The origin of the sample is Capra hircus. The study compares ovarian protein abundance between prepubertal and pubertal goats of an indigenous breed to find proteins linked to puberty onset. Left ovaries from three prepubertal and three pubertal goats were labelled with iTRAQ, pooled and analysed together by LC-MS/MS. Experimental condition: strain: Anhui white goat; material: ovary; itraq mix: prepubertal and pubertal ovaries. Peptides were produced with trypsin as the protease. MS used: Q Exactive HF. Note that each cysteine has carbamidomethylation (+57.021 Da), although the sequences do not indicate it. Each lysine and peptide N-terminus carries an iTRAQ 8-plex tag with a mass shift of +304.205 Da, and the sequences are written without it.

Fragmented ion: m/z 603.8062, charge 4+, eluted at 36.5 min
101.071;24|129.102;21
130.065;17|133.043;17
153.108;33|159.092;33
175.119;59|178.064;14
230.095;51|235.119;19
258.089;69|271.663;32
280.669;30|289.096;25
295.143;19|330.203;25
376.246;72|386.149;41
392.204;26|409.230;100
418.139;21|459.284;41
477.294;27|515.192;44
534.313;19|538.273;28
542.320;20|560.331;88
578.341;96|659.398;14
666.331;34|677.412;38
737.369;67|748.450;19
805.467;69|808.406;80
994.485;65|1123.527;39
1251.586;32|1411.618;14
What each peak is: 101.071 imm Q | 133.043 imm C(cam) | 159.092 imm W | 175.119 y1 | 230.095 internal PC-28 | 235.119 internal PH | 258.089 internal PC | 289.096 internal CQ | 376.246 b1 | 386.149 internal PCQ | 392.204 y3-17 | 409.230 y3 | 418.139 internal CQE | 459.284 b2-18 | 477.294 b2 | 515.192 internal PCQE | 538.273 y4 | 560.331 b3-18 | 578.341 b3 | 659.398 b4-18 | 666.331 y5 | 677.412 b4 | 737.369 y6 | 748.450 b5 | 805.467 b6 | 808.406 y7 | 994.485 y8 | 1123.527 y9 | 1251.586 y10 | 1411.618 y11
Peptide: ATTVAGVPCQEWAAQEPHR (firm)
Modifications: only the fixed ones
Precursor error: -0.1 ppm
Bond coverage: 16 of 18
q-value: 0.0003
Taxon: Capra hircus
Neutral mass: 2411.196 Da
Order not fixed by the main ion series: V7-P8, P17-H18